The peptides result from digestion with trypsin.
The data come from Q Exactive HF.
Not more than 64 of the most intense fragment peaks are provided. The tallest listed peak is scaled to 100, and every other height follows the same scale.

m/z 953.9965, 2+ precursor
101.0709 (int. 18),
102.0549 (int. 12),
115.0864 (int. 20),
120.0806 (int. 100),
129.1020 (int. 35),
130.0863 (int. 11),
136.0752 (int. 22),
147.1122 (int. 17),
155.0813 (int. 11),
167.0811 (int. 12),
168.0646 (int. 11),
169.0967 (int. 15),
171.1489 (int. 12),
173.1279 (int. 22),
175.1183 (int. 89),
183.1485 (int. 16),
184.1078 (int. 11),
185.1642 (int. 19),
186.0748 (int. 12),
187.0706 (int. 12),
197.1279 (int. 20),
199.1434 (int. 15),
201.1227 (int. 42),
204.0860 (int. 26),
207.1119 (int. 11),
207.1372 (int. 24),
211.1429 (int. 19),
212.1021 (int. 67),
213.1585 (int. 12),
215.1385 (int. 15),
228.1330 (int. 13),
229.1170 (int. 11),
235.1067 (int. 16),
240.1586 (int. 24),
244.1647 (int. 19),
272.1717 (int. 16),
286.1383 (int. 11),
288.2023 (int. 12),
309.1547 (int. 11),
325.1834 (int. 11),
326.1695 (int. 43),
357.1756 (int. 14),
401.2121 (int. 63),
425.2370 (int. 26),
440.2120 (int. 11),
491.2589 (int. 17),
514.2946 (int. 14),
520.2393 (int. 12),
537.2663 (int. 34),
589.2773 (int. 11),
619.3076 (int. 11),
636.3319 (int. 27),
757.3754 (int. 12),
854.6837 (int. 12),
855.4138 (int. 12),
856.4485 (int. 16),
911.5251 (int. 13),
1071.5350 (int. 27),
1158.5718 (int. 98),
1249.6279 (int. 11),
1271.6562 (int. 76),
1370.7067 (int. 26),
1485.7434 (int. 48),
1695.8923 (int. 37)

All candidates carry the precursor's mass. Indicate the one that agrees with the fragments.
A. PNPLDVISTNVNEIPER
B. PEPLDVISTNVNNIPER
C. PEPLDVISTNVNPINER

A, which is PNPLDVISTNVNEIPER. The matched b and y ions number 15 for A, 3 for B and 1 for C.

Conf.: high, 99%
Fragment annotation: 102.05 [imm(E)], 173.13 [internal-IS-CO], 175.12 [y1], 183.15 [internal-PL-CO], 184.11 [a2], 185.16 [internal-VI-CO], 201.12 [internal-IS], 211.14 [internal-PL], 212.10 [b2], 213.16 [internal-VI], 229.12 [internal-LD], 309.15 [b3], 325.18 [internal-NPL], 326.17 [internal-PLD], 357.18 [internal-NEI], 401.21 [y3], 425.24 [internal-PLDV], 440.21 [internal-NPLD], 514.29 [y4], 520.24 [b5-NH3], 537.27 [b5], 619.31 [b6-NH3], 636.33 [b6], 757.38 [y6], 856.45 [y7], 1071.54 [y9], 1158.57 [y10], 1271.66 [y11], 1370.71 [y12], 1485.74 [y13], 1695.89 [y15]